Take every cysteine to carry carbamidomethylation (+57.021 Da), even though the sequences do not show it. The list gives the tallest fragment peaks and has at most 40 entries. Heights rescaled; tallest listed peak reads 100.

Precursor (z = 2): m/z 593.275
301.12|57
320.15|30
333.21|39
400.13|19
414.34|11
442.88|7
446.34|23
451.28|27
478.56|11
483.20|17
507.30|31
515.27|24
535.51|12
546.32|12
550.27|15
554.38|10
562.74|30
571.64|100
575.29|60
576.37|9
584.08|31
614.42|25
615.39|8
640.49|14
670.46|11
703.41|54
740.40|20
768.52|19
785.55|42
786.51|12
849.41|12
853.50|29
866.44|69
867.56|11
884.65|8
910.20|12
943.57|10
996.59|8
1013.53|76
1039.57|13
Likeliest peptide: [Carbamyl]-EFYQEIGEK - probable
Matched intensity: 52% | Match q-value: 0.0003 | Neutral mass: 1184.535 Da
Annotated peaks:
b2	320.15
y3	333.21
y4	446.34
b3	483.20
y8++	507.30
y5	575.29
y5 M+1	576.37
precursor-H2O++	584.08
y6	703.41
b5	740.40
y7-NH3	849.41
b6	853.50
y7	866.44
y7 M+1	867.56
y8-NH3	996.59
y8	1013.53
b8	1039.57

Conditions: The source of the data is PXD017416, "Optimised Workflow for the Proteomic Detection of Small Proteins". This sample is of Bacillus subtilis subsp. subtilis str. 168 origin. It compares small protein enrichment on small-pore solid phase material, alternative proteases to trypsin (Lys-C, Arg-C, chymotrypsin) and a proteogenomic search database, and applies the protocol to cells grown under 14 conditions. Experimental condition: strain: 168 trp+; material: cells; extract: Lys-C digest; method: LTQ Orbitrap Elite, CID. Protein digestion was performed with trypsin. The data were collected using CID fragmentation. Fragment masses are of low resolution, good to about 0.5 m/z.